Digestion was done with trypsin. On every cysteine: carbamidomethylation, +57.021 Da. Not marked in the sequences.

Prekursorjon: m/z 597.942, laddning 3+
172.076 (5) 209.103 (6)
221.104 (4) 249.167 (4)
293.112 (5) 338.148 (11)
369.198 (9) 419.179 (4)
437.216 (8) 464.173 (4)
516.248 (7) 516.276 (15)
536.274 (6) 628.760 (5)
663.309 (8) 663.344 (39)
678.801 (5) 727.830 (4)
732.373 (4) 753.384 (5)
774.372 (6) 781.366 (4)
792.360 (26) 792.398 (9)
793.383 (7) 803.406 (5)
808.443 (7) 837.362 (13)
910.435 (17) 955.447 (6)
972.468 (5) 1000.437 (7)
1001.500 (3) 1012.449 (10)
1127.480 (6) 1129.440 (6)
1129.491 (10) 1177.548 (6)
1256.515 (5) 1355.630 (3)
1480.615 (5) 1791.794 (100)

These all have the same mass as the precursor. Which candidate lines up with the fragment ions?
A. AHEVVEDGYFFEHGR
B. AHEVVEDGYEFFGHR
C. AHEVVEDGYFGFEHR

B, namely AHEVVEDGYEFFGHR. Match counts for b and y ions: 14 for A, 18 for B and 14 for C.

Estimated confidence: near certain
Peak labels: [(209.103, "b2"), (293.112, "internal YE"), (338.148, "b3"), (369.198, "y3"), (437.216, "b4"), (516.276, "y4"), (536.274, "b5"), (628.760, "y10(2+)"), (663.344, "y5"), (727.830, "y12(2+)"), (774.372, "y6-H2O"), (792.360, "y13(2+)"), (837.362, "b8"), (955.447, "y7"), (1000.437, "b9"), (1012.449, "y8"), (1127.480, "y9"), (1129.491, "b10"), (1256.515, "y10"), (1480.615, "b13"), (1791.794, "parent")]